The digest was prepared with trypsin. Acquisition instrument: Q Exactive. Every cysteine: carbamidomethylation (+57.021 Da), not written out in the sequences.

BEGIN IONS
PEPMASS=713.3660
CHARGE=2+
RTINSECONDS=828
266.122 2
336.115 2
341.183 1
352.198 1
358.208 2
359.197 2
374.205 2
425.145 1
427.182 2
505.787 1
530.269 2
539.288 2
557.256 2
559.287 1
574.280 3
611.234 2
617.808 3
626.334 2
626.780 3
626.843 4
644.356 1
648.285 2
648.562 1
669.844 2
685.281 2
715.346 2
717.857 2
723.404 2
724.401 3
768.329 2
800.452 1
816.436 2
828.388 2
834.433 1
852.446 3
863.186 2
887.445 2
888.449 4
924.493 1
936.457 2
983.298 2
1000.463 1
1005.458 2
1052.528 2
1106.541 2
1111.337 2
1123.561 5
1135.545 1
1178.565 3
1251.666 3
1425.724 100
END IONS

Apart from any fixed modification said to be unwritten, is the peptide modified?
No modification to report.

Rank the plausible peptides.
SSKAEAEALYQTK
P(correct): 99%

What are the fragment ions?
- y3-H2O, 358.208
- y3-NH3, 359.197
- b4, 374.205
- y4, 539.288
- b6-NH3, 557.256
- b6, 574.280
- y11-NH3++, 617.808
- y11++, 626.334
- y12++, 669.844
- y6, 723.404
- y7-H2O, 834.433
- y7, 852.446
- b9, 887.445
- y9, 1052.528
- y10-NH3, 1106.541
- y10, 1123.561
- b11, 1178.565
- y11, 1251.666
- parent, 1425.724

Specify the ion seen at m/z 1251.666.
The signal at m/z 1251.666 is annotated y11: the last 11 residues (KAEAEALYQTK), charge 1+.